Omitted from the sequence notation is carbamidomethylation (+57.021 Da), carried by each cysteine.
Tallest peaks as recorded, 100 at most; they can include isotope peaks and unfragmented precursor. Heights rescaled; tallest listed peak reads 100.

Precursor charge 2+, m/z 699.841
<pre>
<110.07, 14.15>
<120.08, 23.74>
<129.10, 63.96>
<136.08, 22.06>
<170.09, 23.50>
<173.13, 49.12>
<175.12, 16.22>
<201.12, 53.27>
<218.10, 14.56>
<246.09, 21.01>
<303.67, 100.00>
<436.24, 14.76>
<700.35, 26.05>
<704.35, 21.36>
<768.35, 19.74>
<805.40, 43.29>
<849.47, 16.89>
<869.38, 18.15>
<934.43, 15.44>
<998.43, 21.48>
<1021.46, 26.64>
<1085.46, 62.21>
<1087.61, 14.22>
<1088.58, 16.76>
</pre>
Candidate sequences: {"ISISETGNQM[Oxidation]FR": "99%"}
Modifications: oxidation on M10 | Explained intensity: 46% | Bonds covered: 6 of 11 | Source protein: Phosphoenolpyruvate-protein phosphotransferase (ptsI, P45595)
Ion assignments:
120.08  imm. F
173.13  a2
175.12  y1
201.12  b2
704.35  y6-CH4SO
768.35  y6
869.38  y7
934.43  y8-CH4SO
998.43  y8
1021.46  y9-CH4SO
1085.46  y9

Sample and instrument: Organism: Streptococcus mutans serotype C. The sample: material: cytoplasmic membrane; medium: Terleckyj defined medium; genotype: wild type. The peptides result from digestion with trypsin. Mass spectrometer: Q Exactive HF.